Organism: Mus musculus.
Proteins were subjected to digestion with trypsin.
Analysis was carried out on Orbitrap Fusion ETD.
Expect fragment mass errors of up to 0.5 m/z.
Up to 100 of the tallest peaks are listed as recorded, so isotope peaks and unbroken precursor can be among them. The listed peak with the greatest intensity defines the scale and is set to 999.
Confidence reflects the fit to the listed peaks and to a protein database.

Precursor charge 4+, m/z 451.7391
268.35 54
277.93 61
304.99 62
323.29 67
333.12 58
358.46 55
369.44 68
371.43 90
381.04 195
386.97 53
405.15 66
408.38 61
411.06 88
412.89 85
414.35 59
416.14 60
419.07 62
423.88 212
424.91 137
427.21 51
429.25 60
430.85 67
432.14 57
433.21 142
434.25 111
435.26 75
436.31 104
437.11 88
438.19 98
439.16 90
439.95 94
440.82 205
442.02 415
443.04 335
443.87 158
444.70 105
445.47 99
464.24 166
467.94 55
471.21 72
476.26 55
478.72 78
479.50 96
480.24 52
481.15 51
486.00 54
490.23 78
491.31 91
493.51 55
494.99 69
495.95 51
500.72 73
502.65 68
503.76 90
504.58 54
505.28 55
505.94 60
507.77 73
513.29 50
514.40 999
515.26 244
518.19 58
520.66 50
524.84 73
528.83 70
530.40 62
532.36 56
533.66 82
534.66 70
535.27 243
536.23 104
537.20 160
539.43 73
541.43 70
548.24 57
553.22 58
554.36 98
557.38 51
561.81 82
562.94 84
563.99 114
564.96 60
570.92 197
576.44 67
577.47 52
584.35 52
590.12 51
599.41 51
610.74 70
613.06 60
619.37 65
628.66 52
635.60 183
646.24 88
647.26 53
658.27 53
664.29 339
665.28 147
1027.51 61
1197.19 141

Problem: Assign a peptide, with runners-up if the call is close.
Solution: TIRPMDIEAIEASVMK - 0.99

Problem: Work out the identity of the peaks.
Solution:
464.24: y4
535.27: y5 +A
664.29: y6 +E
599.41: b5
1027.51: b9
514.40: b9(2+)
570.92: b10(2+) +I
635.60: b11(2+) +E
646.24: y6-18
561.81: b10-18(2+)
536.23: y5+i
665.28: y6+i